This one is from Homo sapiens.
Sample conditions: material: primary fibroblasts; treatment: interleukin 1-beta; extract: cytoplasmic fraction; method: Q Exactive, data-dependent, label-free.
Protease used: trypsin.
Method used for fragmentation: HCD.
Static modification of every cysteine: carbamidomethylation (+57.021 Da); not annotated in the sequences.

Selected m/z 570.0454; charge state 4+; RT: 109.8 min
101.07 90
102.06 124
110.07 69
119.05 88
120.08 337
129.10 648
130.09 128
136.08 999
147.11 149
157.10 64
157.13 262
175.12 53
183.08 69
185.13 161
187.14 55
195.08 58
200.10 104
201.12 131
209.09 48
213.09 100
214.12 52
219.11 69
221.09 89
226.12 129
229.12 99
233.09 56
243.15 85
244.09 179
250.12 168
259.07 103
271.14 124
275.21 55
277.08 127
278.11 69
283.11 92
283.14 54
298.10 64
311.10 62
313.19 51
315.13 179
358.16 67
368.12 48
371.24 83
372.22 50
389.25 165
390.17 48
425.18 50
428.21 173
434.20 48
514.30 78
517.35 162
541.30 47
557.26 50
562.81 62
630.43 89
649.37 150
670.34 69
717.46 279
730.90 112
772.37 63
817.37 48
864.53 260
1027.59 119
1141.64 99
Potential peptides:
1. IAQDLEM(ox)YGVNYFSIKNKK (prob. 99%)
Modifications: oxidation on M7
Molecular formula: C103H161N25O31S
Monoisotopic mass: 2276.1511 Da
Precursor error: +0.6 ppm
Explained intensity: 87%
Backbone bonds with an ion: 16 of 18
Source protein: Moesin (MSN, P26038)
Peaks accounted for: 101.07 -> imm Q, 102.06 -> imm E, 120.08 -> imm F, 129.10 -> y1-18, 130.09 -> y1-17, 136.08 -> imm Y, 147.11 -> y1, 157.10 -> int. GV, 157.13 -> a2, 185.13 -> b2, 200.10 -> int. AQ, 201.12 -> int. SI, 214.12 -> int. VN, 221.09 -> int. YG, 229.12 -> int. DL, 243.15 -> int. KN, 244.09 -> int. QD, 250.12 -> int. NY-28, 259.07 -> int. EM(ox)-18, 271.14 -> int. GVN, 275.21 -> y2, 277.08 -> int. EM(ox), 278.11 -> int. NY, 283.11 -> int. M(ox)Y-28, 311.10 -> int. M(ox)Y, 313.19 -> b3, 315.13 -> int. AQD, 358.16 -> int. DLE, 371.24 -> y3-18, 372.22 -> y3-17, 389.25 -> y3, 390.17 -> int. LEM(ox), 425.18 -> int. NYF, 428.21 -> b4, 434.20 -> int. YGVN, 514.30 -> y8^2, 517.35 -> y4, 541.30 -> b5, 562.81 -> y9-17^2, 630.43 -> y5, 649.37 -> y11^2, 670.34 -> b6, 717.46 -> y6, 730.90 -> y12^2, 817.37 -> b7, 864.53 -> y7, 1027.59 -> y8, 1141.64 -> y9